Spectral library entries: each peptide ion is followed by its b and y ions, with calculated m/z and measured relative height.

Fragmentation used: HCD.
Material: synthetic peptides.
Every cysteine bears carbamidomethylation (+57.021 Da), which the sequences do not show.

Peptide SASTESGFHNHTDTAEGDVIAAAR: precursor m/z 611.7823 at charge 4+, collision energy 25
159.076 [8] b2
175.119 [3] y1
194.619 [3] y4^2
246.108 [1] b3
246.156 [5] y2
251.161 [16] y5^2
300.695 [2] y6^2
317.193 [28] y3
347.156 [1] b4
358.208 [1] y7^2
386.719 [1] y8^2
388.230 [100] y4
451.241 [1] y9^2
476.199 [1] b5
501.314 [50] y5
558.233 [1] b16^3
563.231 [1] b6
577.240 [1] b17^3
600.383 [4] y6
615.582 [6] b18^3
628.768 [1] b12^2
648.605 [1] b19^3
656.977 [1] y19^3
686.282 [1] b13^2
699.991 [1] y20^3
715.410 [1] y7
733.674 [1] y21^3
736.805 [1] b14^2
757.337 [1] b23^3
762.684 [6] y22^3
772.431 [2] y8
836.845 [6] b16^2
865.356 [3] b17^2
901.474 [1] y9
904.380 [1] b9
922.870 [65] b18^2
972.404 [38] b19^2
1028.946 [2] b20^2
1155.481 [1] b11
1371.556 [1] b13

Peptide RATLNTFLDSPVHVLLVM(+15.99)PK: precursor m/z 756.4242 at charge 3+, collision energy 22
244.166 [24] y2
391.201 [12] y3
402.722 [3] b7^2
459.264 [3] b8^2
476.786 [17] y8^2
490.269 [6] y4
556.320 [2] b5
560.293 [4] b10^2
574.847 [13] y10^2
603.353 [7] y5
618.363 [100] y11^2
657.368 [6] b6
658.354 [3] b12^2
675.876 [5] y12^2
716.438 [28] y6
726.883 [40] b13^2
732.418 [3] y13^2
776.418 [43] b14^2
804.436 [7] b7
815.506 [16] y7
832.960 [19] b15^2
889.502 [17] b16^2
917.520 [4] b8
939.036 [17] b17^2
952.565 [8] y8
1012.554 [30] b18^2
1032.547 [50] b9
1119.579 [7] b10
1148.686 [5] y10
1315.700 [10] b12

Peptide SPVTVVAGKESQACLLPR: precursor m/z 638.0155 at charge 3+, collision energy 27
175.119 [7] y1
185.092 [27] b2
272.172 [17] y2
284.160 [21] b3
329.689 [2] y5^2
385.208 [20] b4
385.256 [8] y3
484.277 [13] b5
498.340 [8] y4
537.274 [1] y9^2
583.345 [8] b6
592.320 [2] b12^2
627.838 [2] b13^2
629.832 [46] y11^2
654.382 [6] b7
658.370 [14] y5
665.351 [55] y12^2
707.853 [1] b14^2
714.885 [100] y13^2
729.408 [19] y6
764.419 [47] y14^2
814.943 [96] y15^2
839.499 [2] b9
857.466 [6] y7
864.477 [31] y16^2
944.498 [11] y8
1073.541 [12] y9
1201.636 [2] y10
1258.657 [5] y11
1329.694 [3] y12
1428.763 [2] y13

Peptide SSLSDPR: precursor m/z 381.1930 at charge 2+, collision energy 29
175.071 [8] b2
175.119 [9] y1
272.172 [100] y2
288.155 [1] b3
294.161 [1] y5^2
375.187 [1] b4
387.199 [1] y3
474.231 [7] y4
587.315 [6] y5
674.347 [1] y6

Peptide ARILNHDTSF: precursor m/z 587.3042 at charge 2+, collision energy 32
166.086 [10] y1
228.146 [5] b2
253.118 [9] y2
353.211 [14] b6^2
410.725 [100] b7^2
454.314 [9] b4
461.249 [36] b8^2
504.765 [18] b9^2
568.357 [32] b5
705.415 [15] b6
820.442 [21] b7

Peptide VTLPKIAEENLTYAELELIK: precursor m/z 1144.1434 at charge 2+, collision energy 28
147.113 [3] y1
260.197 [3] y2
373.281 [9] y3
502.324 [3] y4
539.355 [4] b5
615.408 [4] y5
652.439 [23] b6
723.476 [7] b7
736.903 [2] b13^2
744.450 [2] y6
815.487 [4] y7
836.943 [8] b15^2
852.519 [4] b8
893.485 [9] b16^2
958.007 [8] b17^2
978.551 [10] y8
981.562 [3] b9
987.543 [100] y17^2
1014.549 [8] b18^2
1044.085 [21] y18^2
1079.598 [9] y9
1094.609 [3] y19^2
1208.688 [4] b11
1306.725 [3] y11
1435.768 [8] y12
1564.810 [10] y13
1635.848 [18] y14
1748.932 [3] y15

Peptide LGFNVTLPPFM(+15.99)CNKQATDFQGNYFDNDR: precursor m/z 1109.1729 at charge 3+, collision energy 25
175.119 [9] y1
318.181 [3] b3
404.189 [8] y3
432.224 [6] b4
531.293 [9] b5
632.340 [7] b6
666.284 [3] y5
745.424 [11] b7
818.405 [3] b14^2
1000.412 [7] y8
1128.470 [3] y9
1242.521 [5] y20^2
1275.539 [8] y10
1291.047 [100] y21^2
1347.589 [8] y22^2
1562.651 [4] y13
1690.709 [2] y14

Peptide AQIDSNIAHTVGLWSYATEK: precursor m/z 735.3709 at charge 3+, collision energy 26
147.113 [3] y1
200.103 [70] b2
276.155 [1] y2
313.187 [7] b3
377.203 [3] y3
428.214 [1] b4
442.711 [2] y7^2
448.240 [3] y4
515.246 [1] b5
526.262 [1] b10^2
604.307 [1] b12^2
611.304 [4] y5
660.849 [1] b13^2
696.351 [8] y12^2
698.336 [9] y6
731.870 [4] y13^2
742.373 [1] b7
788.412 [3] y14^2
797.405 [3] b15^2
845.433 [4] y15^2
884.415 [10] y7
888.949 [19] y16^2
946.463 [55] y17^2
997.499 [2] y8
1003.005 [100] y18^2
1051.517 [1] b10
1054.520 [13] y9
1153.589 [4] y10
1254.636 [4] y11
1320.691 [1] b13
1391.695 [3] y12
1462.733 [2] y13

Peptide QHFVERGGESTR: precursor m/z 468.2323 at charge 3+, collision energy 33
175.119 [4] y1
266.125 [2] b2
276.167 [1] y2
363.199 [5] y3
381.696 [8] y7^2
413.193 [1] b3
446.218 [12] y8^2
456.228 [4] b8^2
492.241 [1] y4
495.752 [32] y9^2
549.263 [1] y5
569.286 [100] y10^2
606.284 [6] y6
614.789 [1] b11^2
637.815 [5] y11^2